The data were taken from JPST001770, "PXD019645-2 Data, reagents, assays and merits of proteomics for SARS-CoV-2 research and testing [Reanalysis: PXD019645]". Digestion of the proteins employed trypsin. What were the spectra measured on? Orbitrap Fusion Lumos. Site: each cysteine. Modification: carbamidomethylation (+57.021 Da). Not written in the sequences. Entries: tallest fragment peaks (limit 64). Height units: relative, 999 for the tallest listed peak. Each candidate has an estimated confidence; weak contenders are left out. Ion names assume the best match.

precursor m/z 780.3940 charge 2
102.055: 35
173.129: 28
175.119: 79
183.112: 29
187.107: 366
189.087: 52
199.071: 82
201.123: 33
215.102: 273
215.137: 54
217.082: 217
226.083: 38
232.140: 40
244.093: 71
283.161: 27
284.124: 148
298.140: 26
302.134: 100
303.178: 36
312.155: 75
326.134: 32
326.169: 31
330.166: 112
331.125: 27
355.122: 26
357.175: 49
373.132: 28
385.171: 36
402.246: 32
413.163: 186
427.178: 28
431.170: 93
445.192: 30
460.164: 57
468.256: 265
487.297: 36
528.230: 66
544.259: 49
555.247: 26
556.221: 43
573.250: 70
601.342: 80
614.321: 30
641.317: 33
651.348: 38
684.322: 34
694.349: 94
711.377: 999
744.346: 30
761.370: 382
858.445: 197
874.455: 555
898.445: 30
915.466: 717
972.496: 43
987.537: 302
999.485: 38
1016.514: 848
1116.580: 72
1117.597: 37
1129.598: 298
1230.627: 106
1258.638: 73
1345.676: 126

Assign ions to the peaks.
175.119 y(1) +R, 303.178 y(2) +Q, 487.297 y(4) +AL, 601.342 y(5) +N, 761.370 y(6) +C, 874.455 y(7) +I, 987.537 y(8) +I, 1116.580 y(9) +E, 1230.627 y(10) +N, 201.123 b(2) +LS, 330.166 b(3) +E, 573.250 b(5) +NE, 744.346 y(6)-NH3, 183.112 b(2)-H2O, 312.155 b(3)-H2O, 427.178 b(4)-NH3, 556.221 b(5)-NH3, 173.129 a(2), 331.125 int. SEN, 355.122 int. ENE-H2O, 357.175 int. NEI, 373.132 int. ENE, 460.164 int. SENE, 102.055 Imm-E

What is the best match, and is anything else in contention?
* LSENEIICNALQR 99%